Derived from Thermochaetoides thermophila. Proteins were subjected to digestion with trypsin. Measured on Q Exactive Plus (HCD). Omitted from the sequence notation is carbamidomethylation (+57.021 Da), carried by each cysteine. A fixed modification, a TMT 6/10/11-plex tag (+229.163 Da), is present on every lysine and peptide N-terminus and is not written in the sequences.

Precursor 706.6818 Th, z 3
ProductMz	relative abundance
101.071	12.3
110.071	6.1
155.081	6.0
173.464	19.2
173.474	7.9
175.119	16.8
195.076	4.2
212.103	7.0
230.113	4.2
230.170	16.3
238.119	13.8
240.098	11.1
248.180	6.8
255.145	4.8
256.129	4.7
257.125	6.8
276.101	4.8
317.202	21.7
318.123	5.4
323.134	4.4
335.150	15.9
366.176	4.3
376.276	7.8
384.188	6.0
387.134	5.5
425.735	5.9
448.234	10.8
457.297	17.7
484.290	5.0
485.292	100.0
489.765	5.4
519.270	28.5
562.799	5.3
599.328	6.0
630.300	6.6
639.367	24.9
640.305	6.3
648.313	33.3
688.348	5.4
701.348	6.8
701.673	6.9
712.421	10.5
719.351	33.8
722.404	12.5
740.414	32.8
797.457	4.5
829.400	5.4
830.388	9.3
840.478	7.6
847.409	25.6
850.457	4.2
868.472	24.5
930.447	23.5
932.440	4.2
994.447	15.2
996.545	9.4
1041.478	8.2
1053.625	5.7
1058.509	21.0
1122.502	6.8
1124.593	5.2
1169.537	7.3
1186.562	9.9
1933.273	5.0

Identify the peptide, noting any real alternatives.
SPAPGTQQQM[+15.9949]QAEALCR - 99%

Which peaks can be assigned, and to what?
101.07: Imm-Q, 155.08: int. PG, 175.12: y1+, 212.10: int. TQ-H2O, 230.11: int. TQ, 230.17: whole tag, 238.12: int. PGT-H2O, 256.13: int. PGT, 257.13: int. QQ, 276.10: int. QM[+15.9949], 317.20: b1+, 318.12: y2-NH3+, 335.15: y2+, 384.19: int. PGTQ, 448.23: y3+, 457.30: a3+, 485.29: b3+, 519.27: y4+, 630.30: y5-H2O+, 639.37: b5+, 640.31: int. PGTQQQ, 648.31: y5+, 712.42: a6+, 719.35: y6+, 722.40: b6-H2O+, 740.41: b6+, 829.40: y7-H2O+, 830.39: y7-NH3+, 840.48: a7+, 847.41: y7+, 850.46: b7-H2O+, 868.47: b7+, 930.45: y8-CH4SO+, 994.45: y8+, 1058.51: y9-CH4SO+, 1122.50: y9+, 1124.59: b9+, 1186.56: y10-CH4SO+

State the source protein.
Serine-threonine protein kinase-like protein (CTHT_0071600, G0SFP5, Chaetomium thermophilum), residues 784 to 800.